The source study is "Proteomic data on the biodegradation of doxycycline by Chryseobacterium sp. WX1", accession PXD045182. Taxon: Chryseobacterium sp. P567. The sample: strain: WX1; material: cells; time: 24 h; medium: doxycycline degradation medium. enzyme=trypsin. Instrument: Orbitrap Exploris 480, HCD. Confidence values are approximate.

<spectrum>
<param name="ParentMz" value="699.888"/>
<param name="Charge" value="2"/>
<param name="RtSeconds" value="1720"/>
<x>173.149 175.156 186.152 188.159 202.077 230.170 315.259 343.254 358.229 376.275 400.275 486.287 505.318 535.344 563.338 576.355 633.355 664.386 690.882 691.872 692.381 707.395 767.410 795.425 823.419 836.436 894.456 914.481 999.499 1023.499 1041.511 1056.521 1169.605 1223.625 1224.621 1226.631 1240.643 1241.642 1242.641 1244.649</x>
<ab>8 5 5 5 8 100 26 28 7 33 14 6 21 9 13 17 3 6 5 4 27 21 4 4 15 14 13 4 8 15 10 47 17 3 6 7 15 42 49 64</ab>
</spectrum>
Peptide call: (tmt)-IGYEMAEK(tmt) (prob. 99%)
Mods: a TMT 6/10/11-plex tag on the N-terminus and a TMT 6/10/11-plex tag on K8
Backbone bonds with an ion: 7 of 7
Measured neutral mass: 1397.761 Da
Stretches of unproven order: none
Ion assignments: y1 = 376.275, y2 = 505.318, y3 = 576.355, y4 = 707.395, y5 = 836.436, y6 = 999.499, y7 = 1056.521, b1 = 343.254, b2 = 400.275, b3 = 563.338, b4 = 692.381, b5 = 823.419, b6 = 894.456, b7 = 1023.499, a1 = 315.259, a3 = 535.344, a4 = 664.386, a5 = 795.425, parent-H2O++ = 690.882, tag ion = 230.170